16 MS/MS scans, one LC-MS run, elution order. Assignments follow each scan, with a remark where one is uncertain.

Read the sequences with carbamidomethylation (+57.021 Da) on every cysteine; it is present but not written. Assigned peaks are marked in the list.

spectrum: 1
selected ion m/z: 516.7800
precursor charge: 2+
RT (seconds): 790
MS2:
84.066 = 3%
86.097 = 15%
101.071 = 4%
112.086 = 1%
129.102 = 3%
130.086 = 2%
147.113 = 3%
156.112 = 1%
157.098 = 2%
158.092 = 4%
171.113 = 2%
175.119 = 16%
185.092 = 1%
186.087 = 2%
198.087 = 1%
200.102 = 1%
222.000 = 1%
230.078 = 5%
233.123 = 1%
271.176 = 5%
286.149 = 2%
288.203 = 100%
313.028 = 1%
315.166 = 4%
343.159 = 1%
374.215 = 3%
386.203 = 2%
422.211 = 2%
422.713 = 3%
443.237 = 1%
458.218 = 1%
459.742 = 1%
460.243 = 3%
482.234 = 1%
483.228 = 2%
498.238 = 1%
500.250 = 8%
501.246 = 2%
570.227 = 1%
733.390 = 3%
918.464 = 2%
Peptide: unassigned
Measured neutral mass: 1031.545 Da

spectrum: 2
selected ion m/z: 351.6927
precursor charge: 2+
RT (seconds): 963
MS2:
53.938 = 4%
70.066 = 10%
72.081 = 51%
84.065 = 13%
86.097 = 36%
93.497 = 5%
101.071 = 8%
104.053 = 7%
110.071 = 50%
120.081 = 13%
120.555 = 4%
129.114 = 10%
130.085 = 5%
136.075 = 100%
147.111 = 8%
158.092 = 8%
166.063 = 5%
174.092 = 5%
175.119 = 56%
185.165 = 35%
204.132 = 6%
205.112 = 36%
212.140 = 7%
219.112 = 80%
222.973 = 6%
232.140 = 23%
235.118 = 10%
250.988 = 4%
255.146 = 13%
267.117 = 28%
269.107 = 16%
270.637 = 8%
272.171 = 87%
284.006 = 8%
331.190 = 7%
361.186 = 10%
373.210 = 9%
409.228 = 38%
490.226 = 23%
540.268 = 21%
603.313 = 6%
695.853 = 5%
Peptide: unidentified
Measured neutral mass: 701.371 Da

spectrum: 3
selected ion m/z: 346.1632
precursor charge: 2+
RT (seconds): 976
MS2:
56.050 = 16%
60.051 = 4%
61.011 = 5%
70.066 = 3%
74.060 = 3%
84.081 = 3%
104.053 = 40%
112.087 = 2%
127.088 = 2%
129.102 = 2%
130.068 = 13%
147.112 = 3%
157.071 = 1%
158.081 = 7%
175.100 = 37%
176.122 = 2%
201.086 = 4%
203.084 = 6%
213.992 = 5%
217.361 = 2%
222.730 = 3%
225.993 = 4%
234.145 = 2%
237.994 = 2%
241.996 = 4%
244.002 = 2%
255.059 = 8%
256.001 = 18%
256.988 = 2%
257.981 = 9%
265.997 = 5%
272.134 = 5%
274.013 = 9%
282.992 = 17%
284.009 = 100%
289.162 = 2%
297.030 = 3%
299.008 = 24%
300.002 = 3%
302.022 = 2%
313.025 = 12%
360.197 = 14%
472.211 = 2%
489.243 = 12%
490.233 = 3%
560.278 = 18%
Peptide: none found
Measured neutral mass: 690.312 Da

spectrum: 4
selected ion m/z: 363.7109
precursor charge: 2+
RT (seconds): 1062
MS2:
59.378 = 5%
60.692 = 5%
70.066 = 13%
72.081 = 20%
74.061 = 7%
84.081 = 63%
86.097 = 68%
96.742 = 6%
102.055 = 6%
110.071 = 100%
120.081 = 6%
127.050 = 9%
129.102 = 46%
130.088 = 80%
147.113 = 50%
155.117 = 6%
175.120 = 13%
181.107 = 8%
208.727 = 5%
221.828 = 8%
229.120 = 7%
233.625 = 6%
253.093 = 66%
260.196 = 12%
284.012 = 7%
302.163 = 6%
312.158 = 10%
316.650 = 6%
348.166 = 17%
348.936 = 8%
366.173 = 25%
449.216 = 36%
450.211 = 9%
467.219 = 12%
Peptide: not identified
Measured neutral mass: 725.407 Da

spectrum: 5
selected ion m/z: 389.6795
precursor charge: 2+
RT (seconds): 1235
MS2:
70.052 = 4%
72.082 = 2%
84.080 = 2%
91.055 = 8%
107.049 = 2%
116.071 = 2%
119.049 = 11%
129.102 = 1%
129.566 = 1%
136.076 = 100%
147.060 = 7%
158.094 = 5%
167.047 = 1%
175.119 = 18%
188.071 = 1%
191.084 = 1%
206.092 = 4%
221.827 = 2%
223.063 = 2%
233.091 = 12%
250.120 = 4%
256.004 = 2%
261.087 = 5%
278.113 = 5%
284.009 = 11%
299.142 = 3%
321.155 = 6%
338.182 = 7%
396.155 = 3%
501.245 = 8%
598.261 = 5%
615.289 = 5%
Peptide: no confident match
Measured neutral mass: 777.344 Da

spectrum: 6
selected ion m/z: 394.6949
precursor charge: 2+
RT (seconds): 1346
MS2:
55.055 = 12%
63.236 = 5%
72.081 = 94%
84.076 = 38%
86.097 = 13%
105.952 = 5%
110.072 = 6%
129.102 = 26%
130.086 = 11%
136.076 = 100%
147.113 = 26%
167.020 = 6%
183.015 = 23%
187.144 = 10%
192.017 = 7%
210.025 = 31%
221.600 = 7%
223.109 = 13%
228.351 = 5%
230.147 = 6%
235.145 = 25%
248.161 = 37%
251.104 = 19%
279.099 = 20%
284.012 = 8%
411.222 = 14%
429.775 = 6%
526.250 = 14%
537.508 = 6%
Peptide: unknown
Measured neutral mass: 787.375 Da

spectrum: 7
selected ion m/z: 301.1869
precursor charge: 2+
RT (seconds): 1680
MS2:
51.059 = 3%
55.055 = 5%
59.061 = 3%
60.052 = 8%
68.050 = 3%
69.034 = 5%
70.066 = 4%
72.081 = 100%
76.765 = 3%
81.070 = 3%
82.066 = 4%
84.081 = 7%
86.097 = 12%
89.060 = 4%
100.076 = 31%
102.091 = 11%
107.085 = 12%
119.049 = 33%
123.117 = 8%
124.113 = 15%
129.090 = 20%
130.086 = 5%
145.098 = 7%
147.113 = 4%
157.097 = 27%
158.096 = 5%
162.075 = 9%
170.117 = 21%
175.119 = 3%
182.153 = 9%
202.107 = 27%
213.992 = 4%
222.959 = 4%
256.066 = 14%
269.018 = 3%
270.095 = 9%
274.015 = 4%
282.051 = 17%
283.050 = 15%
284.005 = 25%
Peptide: no reliable match
Measured neutral mass: 600.359 Da

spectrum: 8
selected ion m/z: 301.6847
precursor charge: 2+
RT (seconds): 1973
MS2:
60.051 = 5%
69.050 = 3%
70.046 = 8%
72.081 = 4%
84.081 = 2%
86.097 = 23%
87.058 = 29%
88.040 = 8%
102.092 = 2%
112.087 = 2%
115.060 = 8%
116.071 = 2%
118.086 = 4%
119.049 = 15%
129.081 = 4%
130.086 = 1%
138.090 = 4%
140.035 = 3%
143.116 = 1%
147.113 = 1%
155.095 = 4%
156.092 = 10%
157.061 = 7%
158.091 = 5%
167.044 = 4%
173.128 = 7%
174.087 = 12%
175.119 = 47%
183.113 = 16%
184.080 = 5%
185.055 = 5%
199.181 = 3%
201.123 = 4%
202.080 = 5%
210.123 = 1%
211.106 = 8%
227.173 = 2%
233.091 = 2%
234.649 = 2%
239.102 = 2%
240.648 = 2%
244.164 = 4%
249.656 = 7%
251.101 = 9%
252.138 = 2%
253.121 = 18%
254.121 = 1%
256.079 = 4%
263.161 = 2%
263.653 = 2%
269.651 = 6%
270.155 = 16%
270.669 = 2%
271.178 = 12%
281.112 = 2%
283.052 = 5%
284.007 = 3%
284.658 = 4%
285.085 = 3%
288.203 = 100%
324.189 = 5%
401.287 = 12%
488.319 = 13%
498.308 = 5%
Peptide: no confident match
Measured neutral mass: 601.355 Da

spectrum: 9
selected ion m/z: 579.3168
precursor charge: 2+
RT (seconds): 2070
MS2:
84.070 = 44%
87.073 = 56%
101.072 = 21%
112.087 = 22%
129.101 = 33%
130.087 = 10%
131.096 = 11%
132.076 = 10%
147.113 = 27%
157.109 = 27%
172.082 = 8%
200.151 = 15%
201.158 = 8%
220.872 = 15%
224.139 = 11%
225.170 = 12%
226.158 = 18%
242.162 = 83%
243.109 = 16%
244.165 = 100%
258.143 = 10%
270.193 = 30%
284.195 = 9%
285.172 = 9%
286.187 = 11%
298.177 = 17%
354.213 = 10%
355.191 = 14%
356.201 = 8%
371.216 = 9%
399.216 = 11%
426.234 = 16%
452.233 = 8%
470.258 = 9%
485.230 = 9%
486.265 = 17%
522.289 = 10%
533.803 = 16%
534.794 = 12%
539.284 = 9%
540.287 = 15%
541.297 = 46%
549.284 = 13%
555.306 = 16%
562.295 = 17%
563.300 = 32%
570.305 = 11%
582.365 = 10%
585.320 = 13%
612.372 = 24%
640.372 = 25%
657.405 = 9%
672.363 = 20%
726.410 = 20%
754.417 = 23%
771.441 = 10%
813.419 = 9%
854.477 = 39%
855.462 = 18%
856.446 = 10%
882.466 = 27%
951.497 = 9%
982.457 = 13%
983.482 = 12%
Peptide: unassigned
Measured neutral mass: 1156.619 Da

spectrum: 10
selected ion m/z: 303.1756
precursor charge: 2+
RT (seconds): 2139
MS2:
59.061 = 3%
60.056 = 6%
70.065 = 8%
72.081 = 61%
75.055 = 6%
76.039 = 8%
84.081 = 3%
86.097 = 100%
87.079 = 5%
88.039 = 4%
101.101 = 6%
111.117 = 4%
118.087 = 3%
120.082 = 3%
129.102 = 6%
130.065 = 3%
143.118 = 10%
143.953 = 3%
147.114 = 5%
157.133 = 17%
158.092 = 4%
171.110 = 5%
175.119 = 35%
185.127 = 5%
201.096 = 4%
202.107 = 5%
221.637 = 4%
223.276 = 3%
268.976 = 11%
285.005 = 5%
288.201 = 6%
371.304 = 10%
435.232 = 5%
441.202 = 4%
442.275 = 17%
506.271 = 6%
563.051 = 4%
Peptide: unidentified
Measured neutral mass: 604.337 Da

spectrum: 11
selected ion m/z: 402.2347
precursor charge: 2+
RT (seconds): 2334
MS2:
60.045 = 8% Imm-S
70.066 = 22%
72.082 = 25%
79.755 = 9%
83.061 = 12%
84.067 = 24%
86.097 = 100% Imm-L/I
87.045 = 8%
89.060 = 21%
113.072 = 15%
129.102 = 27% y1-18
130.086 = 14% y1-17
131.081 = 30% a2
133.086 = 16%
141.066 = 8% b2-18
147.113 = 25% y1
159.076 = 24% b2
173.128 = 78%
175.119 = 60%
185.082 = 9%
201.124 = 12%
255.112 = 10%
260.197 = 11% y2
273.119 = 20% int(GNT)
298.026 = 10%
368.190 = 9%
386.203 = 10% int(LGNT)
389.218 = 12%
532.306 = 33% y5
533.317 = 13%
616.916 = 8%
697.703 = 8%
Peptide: ASLGNTLK 80%
Measured neutral mass: 802.455 Da

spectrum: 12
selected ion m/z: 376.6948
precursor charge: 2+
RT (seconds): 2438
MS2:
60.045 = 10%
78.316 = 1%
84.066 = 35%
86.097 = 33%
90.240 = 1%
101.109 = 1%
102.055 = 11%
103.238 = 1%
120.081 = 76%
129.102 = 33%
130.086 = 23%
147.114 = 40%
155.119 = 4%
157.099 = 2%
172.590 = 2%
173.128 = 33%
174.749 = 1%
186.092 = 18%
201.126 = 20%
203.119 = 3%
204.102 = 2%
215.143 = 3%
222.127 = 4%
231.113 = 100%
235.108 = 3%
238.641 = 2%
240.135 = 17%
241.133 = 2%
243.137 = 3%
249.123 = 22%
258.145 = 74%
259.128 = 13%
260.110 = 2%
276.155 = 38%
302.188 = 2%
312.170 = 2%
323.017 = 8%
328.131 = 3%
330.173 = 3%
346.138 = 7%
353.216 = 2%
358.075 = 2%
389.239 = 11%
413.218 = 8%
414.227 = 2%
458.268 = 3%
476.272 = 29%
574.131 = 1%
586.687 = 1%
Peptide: unassigned
Measured neutral mass: 751.375 Da

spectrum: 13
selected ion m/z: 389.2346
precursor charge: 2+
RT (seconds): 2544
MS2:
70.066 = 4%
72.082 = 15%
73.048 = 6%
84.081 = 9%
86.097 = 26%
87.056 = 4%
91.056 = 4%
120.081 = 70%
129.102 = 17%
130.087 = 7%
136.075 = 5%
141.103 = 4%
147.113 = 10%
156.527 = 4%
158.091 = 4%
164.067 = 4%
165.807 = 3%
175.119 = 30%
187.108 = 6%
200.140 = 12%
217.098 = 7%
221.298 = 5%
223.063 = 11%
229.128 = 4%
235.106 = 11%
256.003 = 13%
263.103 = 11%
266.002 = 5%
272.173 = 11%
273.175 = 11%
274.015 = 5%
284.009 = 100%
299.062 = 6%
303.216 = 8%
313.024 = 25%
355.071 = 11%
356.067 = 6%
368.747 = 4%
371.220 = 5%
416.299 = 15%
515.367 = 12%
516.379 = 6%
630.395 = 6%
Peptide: no peptide assigned
Measured neutral mass: 776.455 Da

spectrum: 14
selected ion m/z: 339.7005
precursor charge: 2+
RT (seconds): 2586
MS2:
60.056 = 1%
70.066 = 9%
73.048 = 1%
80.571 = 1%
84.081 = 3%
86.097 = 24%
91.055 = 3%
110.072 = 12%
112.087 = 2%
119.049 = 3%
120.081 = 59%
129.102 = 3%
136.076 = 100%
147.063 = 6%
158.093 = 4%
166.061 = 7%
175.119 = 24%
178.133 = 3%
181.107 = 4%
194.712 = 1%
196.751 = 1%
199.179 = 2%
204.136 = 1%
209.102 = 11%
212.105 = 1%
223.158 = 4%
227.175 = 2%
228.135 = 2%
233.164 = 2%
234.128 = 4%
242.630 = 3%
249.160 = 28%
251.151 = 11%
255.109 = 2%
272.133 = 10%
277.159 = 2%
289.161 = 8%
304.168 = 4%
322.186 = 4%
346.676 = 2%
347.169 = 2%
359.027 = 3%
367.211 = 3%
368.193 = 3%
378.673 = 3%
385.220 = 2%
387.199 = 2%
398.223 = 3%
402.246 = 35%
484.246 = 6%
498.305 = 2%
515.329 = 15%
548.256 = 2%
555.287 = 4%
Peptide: unknown
Measured neutral mass: 677.386 Da

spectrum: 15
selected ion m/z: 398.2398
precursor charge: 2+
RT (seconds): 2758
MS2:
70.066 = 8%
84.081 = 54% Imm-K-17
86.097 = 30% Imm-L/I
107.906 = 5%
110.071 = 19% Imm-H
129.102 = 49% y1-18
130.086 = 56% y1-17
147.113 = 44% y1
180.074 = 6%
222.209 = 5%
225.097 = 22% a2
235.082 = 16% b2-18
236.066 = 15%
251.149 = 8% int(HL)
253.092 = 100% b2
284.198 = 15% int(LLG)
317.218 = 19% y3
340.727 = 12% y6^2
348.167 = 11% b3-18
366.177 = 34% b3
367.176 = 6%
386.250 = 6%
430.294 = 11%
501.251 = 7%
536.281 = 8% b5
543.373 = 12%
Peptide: DHLLGLK 90%
Chemical formula: C36H62N10O10 | Measured neutral mass: 794.465 Da

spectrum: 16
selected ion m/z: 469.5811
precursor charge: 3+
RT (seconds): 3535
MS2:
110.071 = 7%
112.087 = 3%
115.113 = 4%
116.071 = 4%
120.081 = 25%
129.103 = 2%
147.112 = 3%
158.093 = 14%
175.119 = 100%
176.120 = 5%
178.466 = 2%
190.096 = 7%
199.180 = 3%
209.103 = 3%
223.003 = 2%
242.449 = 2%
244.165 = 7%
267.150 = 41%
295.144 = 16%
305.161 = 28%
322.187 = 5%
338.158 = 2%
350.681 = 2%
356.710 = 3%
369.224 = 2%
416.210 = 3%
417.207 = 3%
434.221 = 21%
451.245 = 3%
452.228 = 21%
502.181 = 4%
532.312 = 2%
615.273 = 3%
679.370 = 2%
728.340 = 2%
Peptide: no peptide assigned
Measured neutral mass: 1405.721 Da

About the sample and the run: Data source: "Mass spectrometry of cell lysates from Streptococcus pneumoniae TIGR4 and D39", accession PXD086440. Species in the dataset: Streptococcus pneumoniae TIGR4 and Streptococcus pneumoniae D39. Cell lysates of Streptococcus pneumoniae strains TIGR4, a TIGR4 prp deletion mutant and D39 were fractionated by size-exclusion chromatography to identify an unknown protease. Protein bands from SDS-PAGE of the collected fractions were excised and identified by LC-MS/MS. Sample conditions: strain: D39; genotype: wild type; material: cell lysate; extract: size-exclusion fractions 4-5, >10 kDa, SDS-PAGE band. Peptides were produced with trypsin as the protease. MS instrument: Q Exactive HF.